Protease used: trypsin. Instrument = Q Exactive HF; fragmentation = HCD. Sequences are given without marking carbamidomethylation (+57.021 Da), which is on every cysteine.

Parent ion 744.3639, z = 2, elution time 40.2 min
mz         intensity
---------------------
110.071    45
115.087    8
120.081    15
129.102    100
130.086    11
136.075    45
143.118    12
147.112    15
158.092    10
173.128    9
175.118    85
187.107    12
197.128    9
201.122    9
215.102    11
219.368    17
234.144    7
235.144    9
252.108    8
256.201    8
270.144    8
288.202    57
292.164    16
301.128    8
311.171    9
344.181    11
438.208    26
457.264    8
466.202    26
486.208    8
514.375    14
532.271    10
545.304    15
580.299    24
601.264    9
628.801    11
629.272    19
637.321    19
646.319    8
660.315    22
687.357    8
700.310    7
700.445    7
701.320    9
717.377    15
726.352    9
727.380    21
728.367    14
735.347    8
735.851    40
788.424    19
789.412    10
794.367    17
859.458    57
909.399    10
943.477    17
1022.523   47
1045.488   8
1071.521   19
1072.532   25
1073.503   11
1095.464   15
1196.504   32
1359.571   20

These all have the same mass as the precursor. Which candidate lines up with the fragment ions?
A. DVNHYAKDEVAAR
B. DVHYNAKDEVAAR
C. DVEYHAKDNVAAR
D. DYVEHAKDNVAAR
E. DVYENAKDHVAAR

A fits best. How many b and y ions match? 11 for A, 8 for B, 3 for C, 1 for D and 3 for E.

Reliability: almost certain, 99%
Marked peaks:
  110.071 imm(H)
  136.075 imm(Y)
  158.092 y1-NH3
  175.118 y1
  187.107 a2
  215.102 b2
  252.108 NH internal
  301.128 HY internal
  438.208 a4
  466.202 b4
  486.208 NHYA internal
  545.304 y5
  580.299 y10++
  628.801 y11-NH3++
  629.272 b5
  637.321 y11++
  700.310 b6
  735.347 p-H2O++
  735.851 p-NH3++
  788.424 y7
  859.458 y8
  1022.523 y9